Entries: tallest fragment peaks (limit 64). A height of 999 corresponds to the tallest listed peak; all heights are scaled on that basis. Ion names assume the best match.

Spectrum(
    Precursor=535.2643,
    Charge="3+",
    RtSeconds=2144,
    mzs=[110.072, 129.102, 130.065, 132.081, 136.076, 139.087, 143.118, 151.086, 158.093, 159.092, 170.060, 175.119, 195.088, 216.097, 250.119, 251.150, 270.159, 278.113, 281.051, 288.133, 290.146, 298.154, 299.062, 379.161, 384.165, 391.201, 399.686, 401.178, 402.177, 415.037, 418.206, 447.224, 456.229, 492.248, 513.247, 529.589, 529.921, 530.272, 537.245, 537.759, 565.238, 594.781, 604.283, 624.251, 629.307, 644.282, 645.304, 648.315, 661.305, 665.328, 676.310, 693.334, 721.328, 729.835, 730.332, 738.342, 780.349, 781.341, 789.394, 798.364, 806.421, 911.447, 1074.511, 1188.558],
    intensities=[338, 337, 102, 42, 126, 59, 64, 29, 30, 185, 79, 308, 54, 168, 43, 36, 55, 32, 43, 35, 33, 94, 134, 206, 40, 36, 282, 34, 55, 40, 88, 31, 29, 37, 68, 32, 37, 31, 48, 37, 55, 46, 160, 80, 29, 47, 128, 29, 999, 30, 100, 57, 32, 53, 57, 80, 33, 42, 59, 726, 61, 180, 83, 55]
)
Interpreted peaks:
mz,ion
175.119,y1
290.146,y2
418.206,y3
604.283,y4
661.305,y5
798.364,y6
399.686,y6(2+)
911.447,y7
456.229,y7(2+)
1074.511,y8
537.759,y8(2+)
1188.558,y9
594.781,y9(2+)
645.304,y10(2+)
738.342,y11(2+)
158.093,b2(2+)
530.272,b4
693.334,b5
806.421,b6
401.178,y3-NH3
644.282,y5-NH3
780.349,y6-H2O
781.341,y6-NH3
447.224,y7-H2O(2+)
729.835,y11-NH3(2+)
298.154,b2-NH3
513.247,b4-NH3
676.310,b5-NH3
789.394,b6-NH3
529.589,prec-NH3(3+)
195.088,internal HG
216.097,internal TN
250.119,internal NY-CO
251.150,internal IH
278.113,internal NY
288.133,internal WT
379.161,internal TNY
384.165,internal WTN-H2O
402.177,internal WTN
492.248,internal TNYI
565.238,internal WTNY
110.072,immonium H
136.076,immonium Y
159.092,immonium W
529.921,prec-NH3(3+) isotope
730.332,y11-NH3(2+) isotope
Best hit: KWTNYIHGWQDR [confident]
PTMs: none
Molecular formula: C74H102N22O19
Share of listed intensity explained: 81%
Cleavages seen: 11 of 11
Source protein: Ceramide transfer protein (CERT1, Q9Y5P4)
Position in protein: 32-43
Protein's organism: Homo sapiens
Order not fixed by the main ion series: none

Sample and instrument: The origin of the sample is Homo sapiens. Fragmentation used: HCD.